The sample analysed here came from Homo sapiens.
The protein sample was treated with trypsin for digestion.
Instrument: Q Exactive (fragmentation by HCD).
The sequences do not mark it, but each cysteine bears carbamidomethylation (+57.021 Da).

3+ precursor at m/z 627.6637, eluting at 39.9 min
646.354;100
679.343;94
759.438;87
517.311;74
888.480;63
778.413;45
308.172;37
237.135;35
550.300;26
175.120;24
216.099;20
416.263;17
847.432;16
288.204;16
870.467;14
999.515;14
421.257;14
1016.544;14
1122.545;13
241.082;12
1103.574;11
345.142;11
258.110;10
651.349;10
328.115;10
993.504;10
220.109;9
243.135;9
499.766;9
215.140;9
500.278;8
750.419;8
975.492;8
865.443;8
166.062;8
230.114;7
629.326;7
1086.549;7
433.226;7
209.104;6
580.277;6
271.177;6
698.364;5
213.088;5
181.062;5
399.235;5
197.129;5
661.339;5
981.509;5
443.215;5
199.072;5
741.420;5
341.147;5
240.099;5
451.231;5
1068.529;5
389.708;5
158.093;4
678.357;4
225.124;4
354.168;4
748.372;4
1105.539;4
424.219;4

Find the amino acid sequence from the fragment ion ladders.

At charge 3+, a precursor m/z of 627.6637 gives a neutral mass of 1879.969 Da.

y series, C-terminal residue first, counted from water plus a proton (19.018):
y1 175.120: +156.102 = R
y2 288.204: +113.084 = L/I
y3 416.263: +128.059 = Q
y4 517.311: +101.048 = T
y5 646.354: +129.043 = E
y6 759.438: +113.084 = L/I
y7 888.480: +129.042 = E
y8 1016.544: +128.064 = Q
y9 1103.574: +87.030 = S
MH+ - last y ion: 777.40 = a gap that this step does not resolve

The b series goes from the N-terminus, and its starting value is a proton (1.007):
b2 237.135: +236.128 = a gap (could be H + V, in either order)
b3 308.172: +71.037 = A
b4 421.257: +113.085 = L/I
b5 550.300: +129.043 = E
b6 679.343: +129.043 = perhaps E
b7 778.413: +99.070 = V
b8 865.443: +87.030 = S
b9 993.504: +128.061 = Q
b10 1122.545: +129.041 = E

That gives {236.128}ALE{129.043}VSQELETQLR; these steps do not settle the rest. L stands for leucine or isoleucine, which have the same mass.

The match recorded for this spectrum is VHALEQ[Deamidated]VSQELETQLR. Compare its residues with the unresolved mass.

236.128 = VH (calculated 236.127)
129.043 = Q[Deamidated] (calculated 129.043)
Whole peptide: calculated 1879.964 Da, measured 1879.969.

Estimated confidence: 98%
Fragment ions: {"y1-NH3": 158.093, "y1": 175.120, "int(HA)": 209.104, "int(LE-CO)": 215.140, "int(SQ)": 216.099, "int(LE-H2O)": 225.124, "int(TQ)": 230.114, "b2": 237.135, "int(QE-H2O)": 240.099, "int(LE)": 243.135, "int(QE)": 258.110, "y2-NH3": 271.177, "y2": 288.204, "b3": 308.172, "int(SQE)": 345.142, "b7^2+": 389.708, "y3-NH3": 399.235, "y3": 416.263, "b4": 421.257, "b8-H2O^2+": 424.219, "b8^2+": 433.226, "int(ALEQ[Deamidated])": 443.215, "int(HALE)": 451.231, "y8-H2O^2+": 499.766, "y4": 517.311, "b5": 550.300, "y5-NH3": 629.326, "y5": 646.354, "a6": 651.349, "b6-H2O": 661.339, "b6": 679.343, "y6-H2O": 741.420, "a7": 750.419, "y6": 759.438, "b7": 778.413, "b8-H2O": 847.432, "b8": 865.443, "y7-H2O": 870.467, "y7": 888.480, "b9-H2O": 975.492, "b9": 993.504, "y8-NH3": 999.515, "y8": 1016.544, "y9-NH3": 1086.549, "y9": 1103.574, "b10": 1122.545}